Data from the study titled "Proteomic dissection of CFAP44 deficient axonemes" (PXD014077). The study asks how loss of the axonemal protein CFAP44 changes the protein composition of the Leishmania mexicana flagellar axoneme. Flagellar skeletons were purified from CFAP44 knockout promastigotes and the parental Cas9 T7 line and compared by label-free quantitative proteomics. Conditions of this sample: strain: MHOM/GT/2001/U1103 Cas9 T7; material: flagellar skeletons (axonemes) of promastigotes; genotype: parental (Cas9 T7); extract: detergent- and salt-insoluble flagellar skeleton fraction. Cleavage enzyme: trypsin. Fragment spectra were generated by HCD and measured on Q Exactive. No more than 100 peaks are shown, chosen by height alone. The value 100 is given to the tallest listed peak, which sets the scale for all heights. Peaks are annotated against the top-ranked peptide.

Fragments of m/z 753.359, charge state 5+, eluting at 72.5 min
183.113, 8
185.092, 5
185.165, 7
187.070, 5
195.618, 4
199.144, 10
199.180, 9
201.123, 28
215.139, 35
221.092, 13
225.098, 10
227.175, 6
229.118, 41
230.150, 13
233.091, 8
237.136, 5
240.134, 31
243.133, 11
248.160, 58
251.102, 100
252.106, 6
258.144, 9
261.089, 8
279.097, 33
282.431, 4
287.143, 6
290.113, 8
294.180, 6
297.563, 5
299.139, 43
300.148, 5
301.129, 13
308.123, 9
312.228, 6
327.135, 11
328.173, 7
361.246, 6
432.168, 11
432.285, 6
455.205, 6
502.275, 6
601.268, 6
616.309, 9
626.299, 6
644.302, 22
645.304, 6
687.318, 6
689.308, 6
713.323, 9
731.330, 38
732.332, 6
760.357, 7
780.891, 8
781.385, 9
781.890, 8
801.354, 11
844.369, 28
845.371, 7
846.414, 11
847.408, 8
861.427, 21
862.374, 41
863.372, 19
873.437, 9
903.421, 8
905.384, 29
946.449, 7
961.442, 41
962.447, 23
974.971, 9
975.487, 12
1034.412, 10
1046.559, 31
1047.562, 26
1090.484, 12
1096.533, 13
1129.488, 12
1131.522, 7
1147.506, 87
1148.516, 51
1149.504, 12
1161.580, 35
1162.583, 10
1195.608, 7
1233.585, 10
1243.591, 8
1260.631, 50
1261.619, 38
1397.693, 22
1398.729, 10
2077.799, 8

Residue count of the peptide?
The peptide is 33 residues long.

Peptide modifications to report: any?
None to report.

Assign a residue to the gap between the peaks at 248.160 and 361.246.
The gap comes to 113.086. The residue that fits is leucine or isoleucine (L/I), residue mass 113.084.

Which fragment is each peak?
183.113: int SI-H2O
187.070: int EG
199.180: int LL-CO
201.123: int SI
215.139: a_2
221.092: int YG
225.098: int HS
227.175: int LL
229.118: int VE
230.150: y_2-H2O
237.136: int HV
240.134: int GSI-H2O
243.133: b_2
248.160: y_2
251.102: int DY-CO
252.106: int DY-CO iso1
258.144: int GSI
279.097: int DY
290.113: int YGS-H2O
299.139: int YY-CO
301.129: int YH
308.123: int YGS
327.135: int YY
328.173: int GNR
361.246: y_3
432.168: int MYH
432.285: y_4
455.205: int HSMV
616.309: a_5
626.299: b_5-H2O
644.302: b_5
645.304: b_5 iso1
713.323: b_6-H2O
731.330: b_6
732.332: b_6 iso1
780.891: y_14++
844.369: b_7-H2O
845.371: b_7-H2O iso1
846.414: y_15++
862.374: b_7
863.372: b_7 iso1
961.442: b_8
962.447: b_8 iso1
974.971: y_18++
1046.559: y_10
1047.562: y_10 iso1
1090.484: b_9
1129.488: b_10-H2O
1147.506: b_10
1148.516: b_10 iso1
1161.580: y_11
1162.583: y_11 iso1
1243.591: y_22-NH3++
1397.693: y_13

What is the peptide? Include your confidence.
LETYHSMVEGLLDYYGSIMYHVDGNRSEAAITK 0.99

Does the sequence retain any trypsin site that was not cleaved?
1 missed: after R26.